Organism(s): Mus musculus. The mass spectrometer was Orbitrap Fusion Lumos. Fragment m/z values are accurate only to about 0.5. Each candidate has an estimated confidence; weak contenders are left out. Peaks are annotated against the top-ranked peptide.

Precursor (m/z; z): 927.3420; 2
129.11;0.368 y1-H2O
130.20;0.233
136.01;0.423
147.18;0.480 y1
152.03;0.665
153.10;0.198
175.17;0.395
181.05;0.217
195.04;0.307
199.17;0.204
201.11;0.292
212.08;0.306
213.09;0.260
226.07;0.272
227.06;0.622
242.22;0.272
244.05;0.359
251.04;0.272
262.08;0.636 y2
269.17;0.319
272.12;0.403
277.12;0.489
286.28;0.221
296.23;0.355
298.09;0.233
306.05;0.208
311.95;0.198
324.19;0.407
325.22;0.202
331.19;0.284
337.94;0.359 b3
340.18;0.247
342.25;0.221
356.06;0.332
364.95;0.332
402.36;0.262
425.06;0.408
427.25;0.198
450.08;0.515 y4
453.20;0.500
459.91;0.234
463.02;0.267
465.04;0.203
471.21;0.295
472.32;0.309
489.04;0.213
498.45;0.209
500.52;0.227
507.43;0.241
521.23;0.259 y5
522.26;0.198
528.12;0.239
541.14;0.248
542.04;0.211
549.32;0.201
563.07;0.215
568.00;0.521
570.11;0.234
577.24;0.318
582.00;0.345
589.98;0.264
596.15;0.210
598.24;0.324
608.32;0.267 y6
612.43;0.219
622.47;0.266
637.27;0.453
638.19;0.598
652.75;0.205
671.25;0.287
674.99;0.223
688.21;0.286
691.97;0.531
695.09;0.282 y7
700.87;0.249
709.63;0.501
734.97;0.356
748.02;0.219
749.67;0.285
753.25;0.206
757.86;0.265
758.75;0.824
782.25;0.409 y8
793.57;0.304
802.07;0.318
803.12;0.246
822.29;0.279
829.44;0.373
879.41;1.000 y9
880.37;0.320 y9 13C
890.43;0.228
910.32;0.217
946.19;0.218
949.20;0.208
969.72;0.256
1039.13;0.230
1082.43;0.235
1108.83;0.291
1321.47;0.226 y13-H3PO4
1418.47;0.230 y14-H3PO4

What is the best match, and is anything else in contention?
[-17.0265]-QEPPEEDS[+79.9663]PSSSAGMDK (firm, 99%)

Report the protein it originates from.
Fos-related antigen 2 (Fosl2, P47930), residues 223 to 239.

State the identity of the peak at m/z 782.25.
The signal at m/z 782.25 corresponds to y8, namely the last 8 residues (SSSAGMDK), charge 1+.

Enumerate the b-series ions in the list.
b3.

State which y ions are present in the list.
y1, y2, y4, y5, y6, y7, y8 and y9.